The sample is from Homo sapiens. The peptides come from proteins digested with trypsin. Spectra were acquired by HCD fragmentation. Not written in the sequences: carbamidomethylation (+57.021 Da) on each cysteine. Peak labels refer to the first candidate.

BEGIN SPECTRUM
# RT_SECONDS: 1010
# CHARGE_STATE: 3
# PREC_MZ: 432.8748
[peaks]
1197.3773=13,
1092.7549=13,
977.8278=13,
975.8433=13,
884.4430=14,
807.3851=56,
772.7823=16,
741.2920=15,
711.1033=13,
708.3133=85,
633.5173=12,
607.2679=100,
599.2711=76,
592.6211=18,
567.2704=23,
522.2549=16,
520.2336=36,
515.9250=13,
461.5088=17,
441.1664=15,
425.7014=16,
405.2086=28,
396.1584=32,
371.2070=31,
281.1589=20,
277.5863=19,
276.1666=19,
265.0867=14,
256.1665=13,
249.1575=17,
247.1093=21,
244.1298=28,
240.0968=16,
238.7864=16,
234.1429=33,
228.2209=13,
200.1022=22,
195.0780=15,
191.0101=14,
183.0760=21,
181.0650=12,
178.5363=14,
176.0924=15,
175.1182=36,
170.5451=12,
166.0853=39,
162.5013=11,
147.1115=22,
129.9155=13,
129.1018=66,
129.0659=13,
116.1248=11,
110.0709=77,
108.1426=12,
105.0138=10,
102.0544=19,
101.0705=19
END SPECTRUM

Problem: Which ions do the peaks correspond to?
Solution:
* 175.1182 = y1
* 276.1666 = y2
* 405.2086 = y3
* 520.2336 = y4
* 607.2679 = y5
* 708.3133 = y6
* 807.3851 = y7
* 599.2711 = y10++
* 247.1093 = b2
* 567.2704 = y10-CH4SO++
* 102.0544 = imm. E

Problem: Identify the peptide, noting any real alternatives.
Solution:
1. VM(ox)DKVTSDETR - confident